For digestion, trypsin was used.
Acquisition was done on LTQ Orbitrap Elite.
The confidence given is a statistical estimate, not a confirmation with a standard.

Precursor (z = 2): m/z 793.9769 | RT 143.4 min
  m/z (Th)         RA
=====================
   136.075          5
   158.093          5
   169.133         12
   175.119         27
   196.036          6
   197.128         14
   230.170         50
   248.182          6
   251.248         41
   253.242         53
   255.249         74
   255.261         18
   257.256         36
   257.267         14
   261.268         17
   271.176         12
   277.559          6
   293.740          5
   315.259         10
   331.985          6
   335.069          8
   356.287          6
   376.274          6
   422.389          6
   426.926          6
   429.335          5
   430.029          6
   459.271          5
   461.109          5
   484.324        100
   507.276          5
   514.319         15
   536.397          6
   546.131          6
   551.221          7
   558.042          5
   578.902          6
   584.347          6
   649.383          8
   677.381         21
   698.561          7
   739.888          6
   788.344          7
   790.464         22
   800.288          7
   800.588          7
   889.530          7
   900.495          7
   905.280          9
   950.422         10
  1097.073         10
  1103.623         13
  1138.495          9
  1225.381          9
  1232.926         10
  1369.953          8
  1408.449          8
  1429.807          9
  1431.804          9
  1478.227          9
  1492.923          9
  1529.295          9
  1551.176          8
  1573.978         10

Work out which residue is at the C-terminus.
It is arginine (R).

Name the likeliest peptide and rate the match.
  (tmt)-LGGGYIVVDPVLR (confidence 99%)

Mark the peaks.
484.324 is y4 | 230.170 is intact tag | 175.119 is y1 | 790.464 is b6 | 677.381 is b5 | 514.319 is b4 | 1103.623 is b9 | 271.176 is y2-NH3 | 315.259 is a1 | 649.383 is a5 | 889.530 is b7 | 136.075 is imm. Y | 158.093 is y1-NH3

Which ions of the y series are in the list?
y1 and y4.